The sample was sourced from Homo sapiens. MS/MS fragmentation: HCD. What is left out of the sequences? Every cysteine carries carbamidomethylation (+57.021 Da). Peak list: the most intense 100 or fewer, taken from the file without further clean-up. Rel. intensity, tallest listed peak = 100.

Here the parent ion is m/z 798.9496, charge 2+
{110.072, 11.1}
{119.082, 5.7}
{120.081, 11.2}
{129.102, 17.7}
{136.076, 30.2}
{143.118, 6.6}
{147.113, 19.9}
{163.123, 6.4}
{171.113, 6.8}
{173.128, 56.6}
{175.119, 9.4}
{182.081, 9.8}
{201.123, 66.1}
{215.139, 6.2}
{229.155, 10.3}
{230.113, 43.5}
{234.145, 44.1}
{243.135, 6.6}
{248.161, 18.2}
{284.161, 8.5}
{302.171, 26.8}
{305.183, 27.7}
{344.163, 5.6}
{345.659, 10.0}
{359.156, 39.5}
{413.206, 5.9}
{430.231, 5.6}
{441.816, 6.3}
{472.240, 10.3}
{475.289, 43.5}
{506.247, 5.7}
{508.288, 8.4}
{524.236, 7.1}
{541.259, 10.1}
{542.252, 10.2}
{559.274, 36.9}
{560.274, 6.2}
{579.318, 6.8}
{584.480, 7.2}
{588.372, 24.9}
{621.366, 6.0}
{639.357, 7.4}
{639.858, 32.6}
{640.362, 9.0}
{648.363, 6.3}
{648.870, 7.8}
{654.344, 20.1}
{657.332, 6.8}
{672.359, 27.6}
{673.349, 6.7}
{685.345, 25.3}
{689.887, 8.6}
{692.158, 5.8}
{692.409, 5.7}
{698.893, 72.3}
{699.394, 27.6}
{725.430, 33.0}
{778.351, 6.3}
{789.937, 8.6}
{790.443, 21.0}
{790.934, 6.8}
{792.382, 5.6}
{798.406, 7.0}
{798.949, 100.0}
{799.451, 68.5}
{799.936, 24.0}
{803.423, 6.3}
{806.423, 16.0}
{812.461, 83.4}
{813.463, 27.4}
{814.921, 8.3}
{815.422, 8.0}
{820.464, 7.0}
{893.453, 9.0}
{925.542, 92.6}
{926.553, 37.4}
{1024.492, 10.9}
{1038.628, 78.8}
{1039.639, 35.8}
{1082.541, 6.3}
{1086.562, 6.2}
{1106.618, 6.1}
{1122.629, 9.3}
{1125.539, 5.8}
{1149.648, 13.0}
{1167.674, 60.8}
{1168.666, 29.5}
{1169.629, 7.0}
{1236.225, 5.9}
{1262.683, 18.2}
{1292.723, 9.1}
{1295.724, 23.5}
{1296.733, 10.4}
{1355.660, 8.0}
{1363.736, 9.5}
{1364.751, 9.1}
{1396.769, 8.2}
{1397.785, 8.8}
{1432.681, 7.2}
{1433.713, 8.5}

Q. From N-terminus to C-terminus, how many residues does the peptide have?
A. The peptide is 15 residues long.

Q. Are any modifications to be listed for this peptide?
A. No, none.

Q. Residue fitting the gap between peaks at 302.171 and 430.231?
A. It works out to 128.060, which fits glutamine (Q) (residue mass 128.059).

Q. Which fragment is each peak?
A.
- 147.113: y(1)+
- 234.145: y(2)+
- 305.183: y(3)+
- 475.289: y(5)+
- 588.372: y(6)+
- 725.430: y(7)+
- 812.461: y(8)+
- 925.542: y(9)+
- 1038.628: y(10)+
- 1167.674: y(11)+
- 1295.724: y(12)+
- 648.363: y(12)++
- 1396.769: y(13)+
- 698.893: y(13)++
- 201.123: b(2)+
- 302.171: b(3)+
- 430.231: b(4)+
- 559.274: b(5)+
- 672.359: b(6)+
- 1122.629: b(10)+
- 1292.723: b(12)+
- 129.102: y(1)-H2O+
- 1149.648: y(11)-H2O+
- 639.357: y(12)-H2O++
- 639.858: y(12)-NH3++
- 689.887: y(13)-H2O++
- 284.161: b(3)-H2O+
- 413.206: b(4)-NH3+
- 541.259: b(5)-H2O+
- 542.252: b(5)-NH3+
- 654.344: b(6)-H2O+
- 173.128: a(2)+
- 789.937: precursor-H2O++
- 790.443: precursor-NH3++
- 798.949: precursor++
- 143.118: internal LG-CO
- 171.113: internal LG
- 215.139: internal LT
- 230.113: internal TQ
- 243.135: internal EI
- 359.156: internal TQE
- 472.240: internal LTQE
- 110.072: imm H
- 560.274: b(5)+ isotope
- 640.362: y(12)-NH3++ isotope
- 648.870: y(12)++ isotope
- 699.394: y(13)++ isotope
- 799.451: precursor++ isotope
- 813.463: y(8)+ isotope
- 926.553: y(9)+ isotope
- 1039.639: y(10)+ isotope
- 1296.733: y(12)+ isotope

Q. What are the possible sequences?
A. SLTQEILSHLGLASK
Probability correct: 99%
Probably mixed in: PTYGDLNHLVSATMSGVTTCLR (3+, m/z 798.39): y(1)+ 175.119, y(7)+ 806.423, y(8)+ 893.453, y(9)+ 1024.492, y(10)+ 1125.539